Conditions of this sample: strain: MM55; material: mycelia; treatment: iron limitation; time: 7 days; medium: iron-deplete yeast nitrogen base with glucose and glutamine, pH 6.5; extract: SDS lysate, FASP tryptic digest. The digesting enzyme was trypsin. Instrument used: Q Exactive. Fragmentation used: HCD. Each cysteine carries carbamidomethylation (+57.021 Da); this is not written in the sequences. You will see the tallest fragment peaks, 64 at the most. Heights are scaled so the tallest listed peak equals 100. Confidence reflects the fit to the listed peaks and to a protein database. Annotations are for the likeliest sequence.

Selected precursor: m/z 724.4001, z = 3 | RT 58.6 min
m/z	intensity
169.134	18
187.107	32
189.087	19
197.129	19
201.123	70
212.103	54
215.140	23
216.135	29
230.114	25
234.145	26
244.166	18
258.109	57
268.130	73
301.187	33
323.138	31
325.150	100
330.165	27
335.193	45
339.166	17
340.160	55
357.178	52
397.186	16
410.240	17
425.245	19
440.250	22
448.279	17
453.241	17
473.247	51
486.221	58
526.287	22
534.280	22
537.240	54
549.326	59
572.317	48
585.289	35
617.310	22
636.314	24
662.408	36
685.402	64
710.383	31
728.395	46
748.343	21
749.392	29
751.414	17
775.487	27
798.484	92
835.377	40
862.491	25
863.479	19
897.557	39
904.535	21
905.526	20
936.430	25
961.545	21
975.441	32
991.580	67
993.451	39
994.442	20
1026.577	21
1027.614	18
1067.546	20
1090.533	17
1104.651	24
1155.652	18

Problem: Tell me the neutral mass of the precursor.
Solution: 2170.178 Da = 3 × (m/z − 1.00728).

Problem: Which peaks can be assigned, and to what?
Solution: y2+ (234.145) | y3+ (335.193) | y4+ (448.279) | y5+ (549.326) | y6+ (662.408) | y7+ (775.487) | y8+ (904.535) | y9+ (991.580) | y10+ (1104.651) | b3+ (230.114) | b8+ (728.395) | b11+ (1067.546) | b11++ (534.280) | y2-H2O+ (216.135) | b3-H2O+ (212.103) | b8-H2O+ (710.383) | internal LSE (330.165) | internal PNQ (340.160)

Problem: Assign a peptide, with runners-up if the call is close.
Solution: {"GATSSKPVPNQLSELITLTSK": "99%"}
Probably co-isolated: DIQEVILVGGM[Oxidation]TR/2 at m/z 723.89, with b3+ (357.178) | b4+ (486.221) | b5+ (585.289) | y6+ (636.314) | y9+ (961.545)